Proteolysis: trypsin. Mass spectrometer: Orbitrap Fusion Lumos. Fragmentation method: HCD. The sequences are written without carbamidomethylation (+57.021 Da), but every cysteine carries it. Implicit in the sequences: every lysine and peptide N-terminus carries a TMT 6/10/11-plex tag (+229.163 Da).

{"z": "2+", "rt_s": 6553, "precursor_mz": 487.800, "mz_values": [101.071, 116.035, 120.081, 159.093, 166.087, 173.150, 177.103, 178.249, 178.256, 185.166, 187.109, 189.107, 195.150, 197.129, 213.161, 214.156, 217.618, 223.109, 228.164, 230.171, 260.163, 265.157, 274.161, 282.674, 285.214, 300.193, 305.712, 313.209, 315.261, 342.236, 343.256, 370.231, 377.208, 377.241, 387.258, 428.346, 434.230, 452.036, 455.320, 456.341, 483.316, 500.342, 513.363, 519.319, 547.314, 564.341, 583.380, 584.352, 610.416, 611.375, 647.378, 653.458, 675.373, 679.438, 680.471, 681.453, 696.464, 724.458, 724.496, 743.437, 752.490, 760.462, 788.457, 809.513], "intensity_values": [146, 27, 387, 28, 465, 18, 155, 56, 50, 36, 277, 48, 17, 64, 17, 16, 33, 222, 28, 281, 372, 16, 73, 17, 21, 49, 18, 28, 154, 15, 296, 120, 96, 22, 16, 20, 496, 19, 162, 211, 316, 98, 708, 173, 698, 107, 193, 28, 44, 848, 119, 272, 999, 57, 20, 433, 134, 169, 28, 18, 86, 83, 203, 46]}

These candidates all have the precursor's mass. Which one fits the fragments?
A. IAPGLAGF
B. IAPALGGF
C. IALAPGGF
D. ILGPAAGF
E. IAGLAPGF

Result: D, ILGPAAGF. b and y ions that find a matching peak: 6 for A, 5 for B, 5 for C, 9 for D and 5 for E.

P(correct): 99%
Ions assigned: 166.087 [y1]; 223.109 [y2]; 343.256 [b1]; 456.341 [b2]; 513.363 [b3]; 610.416 [b4]; 681.453 [b5]; 752.490 [b6]; 809.513 [b7]; 315.261 [a1]; 428.346 [a2]; 653.458 [a5]; 724.496 [a6]; 120.081 [imm(F)]; 230.171 [intact tag]